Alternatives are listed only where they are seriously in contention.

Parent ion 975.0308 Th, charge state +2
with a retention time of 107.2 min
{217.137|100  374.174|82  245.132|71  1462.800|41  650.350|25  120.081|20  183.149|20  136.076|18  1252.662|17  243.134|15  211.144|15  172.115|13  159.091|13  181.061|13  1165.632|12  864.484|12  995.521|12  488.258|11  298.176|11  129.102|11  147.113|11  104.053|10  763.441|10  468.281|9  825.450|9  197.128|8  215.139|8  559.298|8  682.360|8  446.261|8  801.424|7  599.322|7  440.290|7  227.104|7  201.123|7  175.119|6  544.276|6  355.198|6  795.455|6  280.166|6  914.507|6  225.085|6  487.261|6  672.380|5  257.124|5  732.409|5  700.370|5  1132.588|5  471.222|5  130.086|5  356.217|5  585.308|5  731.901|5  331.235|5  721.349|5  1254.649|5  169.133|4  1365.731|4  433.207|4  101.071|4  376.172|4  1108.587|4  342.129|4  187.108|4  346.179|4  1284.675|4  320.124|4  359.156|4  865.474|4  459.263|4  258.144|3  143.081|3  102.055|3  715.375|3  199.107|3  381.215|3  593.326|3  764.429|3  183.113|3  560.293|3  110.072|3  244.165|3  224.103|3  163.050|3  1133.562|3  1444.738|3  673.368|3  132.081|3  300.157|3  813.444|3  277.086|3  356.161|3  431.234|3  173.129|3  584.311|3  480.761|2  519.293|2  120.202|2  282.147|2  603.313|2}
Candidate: MIELPLSGLMTIGFDIAK, probability 0.99
Formula: C89H149N19O25S2; Theoretical neutral mass: 1948.0413 Da; Error: +2.9 ppm; Matched intensity: 68%; Backbone bonds with an ion: 14 of 17; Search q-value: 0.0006; Source protein: Protein piwi (piwi, Q9VKM1); Location: 600-617; Order not shown by the fragments: M1-I2, G8-L9, I16-A17
Annotation:
y1: 147.113
y3: 331.235
y4: 446.261
y5: 593.326
y6: 650.350
y7: 763.441
y8: 864.484
y9: 995.521
y11: 1165.632
y12: 1252.662
y13: 1365.731
y14: 1462.800
y14++: 731.901
b2: 245.132
b3: 374.174
b4: 487.261
b5: 584.311
y1-H2O: 129.102
y1-NH3: 130.086
y2-NH3: 201.123
b3-H2O: 356.161
a2: 217.137
a3: 346.179
a4: 459.263
int(LP-CO): 183.149
int(TI-H2O): 197.128
int(LP): 211.144
int(TI): 215.139
int(IE): 243.134
int(LSG): 258.144
int(PLS-H2O): 280.166
int(PLS): 298.176
int(DIA): 300.157
int(GFD): 320.124
int(PLSG): 355.198
int(IEL): 356.217
int(IGFD): 433.207
int(PLSGL): 468.281
int(PLSGLM): 599.322
immonium E: 102.055
immonium M: 104.053
immonium F: 120.081
y14++ isotope: 732.409

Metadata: The material is from Drosophila melanogaster. Digestion enzyme: trypsin. Instrument = Q Exactive; fragmentation = HCD.